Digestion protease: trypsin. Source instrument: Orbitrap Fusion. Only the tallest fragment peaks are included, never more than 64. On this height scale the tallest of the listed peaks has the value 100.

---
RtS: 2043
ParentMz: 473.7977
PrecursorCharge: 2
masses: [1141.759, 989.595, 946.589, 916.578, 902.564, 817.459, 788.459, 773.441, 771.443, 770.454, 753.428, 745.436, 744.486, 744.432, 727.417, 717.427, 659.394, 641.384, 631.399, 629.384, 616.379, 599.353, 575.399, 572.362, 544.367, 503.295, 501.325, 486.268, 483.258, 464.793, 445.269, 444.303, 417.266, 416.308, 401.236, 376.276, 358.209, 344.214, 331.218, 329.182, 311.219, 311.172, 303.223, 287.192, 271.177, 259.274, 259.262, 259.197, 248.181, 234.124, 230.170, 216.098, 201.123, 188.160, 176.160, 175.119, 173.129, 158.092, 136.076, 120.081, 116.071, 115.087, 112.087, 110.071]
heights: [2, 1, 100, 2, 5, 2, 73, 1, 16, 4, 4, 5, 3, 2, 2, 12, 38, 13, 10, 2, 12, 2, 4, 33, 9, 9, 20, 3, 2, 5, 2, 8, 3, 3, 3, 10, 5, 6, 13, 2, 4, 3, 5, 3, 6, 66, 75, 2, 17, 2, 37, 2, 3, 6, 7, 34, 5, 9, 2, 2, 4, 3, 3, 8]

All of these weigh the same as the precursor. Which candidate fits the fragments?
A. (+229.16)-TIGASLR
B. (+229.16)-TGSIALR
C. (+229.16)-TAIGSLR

A fits best.

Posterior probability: 0.99
Fragment matches: [(112.087, "imm(R-NH3)"), (158.092, "y1-NH3"), (175.119, "y1"), (216.098, "int. GAS"), (230.170, "intact tag"), (271.177, "y2-NH3"), (303.223, "a1"), (329.182, "int. IGAS"), (331.218, "b1"), (358.209, "y3-NH3"), (416.308, "a2"), (444.303, "b2"), (464.793, "p-H2O++"), (486.268, "y5-NH3"), (501.325, "b3"), (503.295, "y5"), (544.367, "a4"), (572.362, "b4"), (599.353, "y6-NH3"), (616.379, "y6"), (631.399, "a5"), (641.384, "b5-H2O"), (659.394, "b5"), (946.589, "p")]